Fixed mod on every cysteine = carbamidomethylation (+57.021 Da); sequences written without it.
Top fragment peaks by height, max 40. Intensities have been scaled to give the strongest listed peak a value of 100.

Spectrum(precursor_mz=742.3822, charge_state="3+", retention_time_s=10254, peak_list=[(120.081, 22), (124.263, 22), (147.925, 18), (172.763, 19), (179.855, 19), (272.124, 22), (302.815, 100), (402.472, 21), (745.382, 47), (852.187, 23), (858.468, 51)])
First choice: EAAIVDPGGDVETLIAEIEQR
Assignment confidence: 0.60
Lower-ranked matches: none
Observed mass: 2224.125 Da
Annotation: 745.382: y6, 858.468: y7, 272.124: b3

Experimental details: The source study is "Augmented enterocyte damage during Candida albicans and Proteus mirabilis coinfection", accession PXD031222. Species listed for the study: Candida albicans and Proteus mirabilis HI4320. Protease used: trypsin. Spectrometer: Q Exactive HF.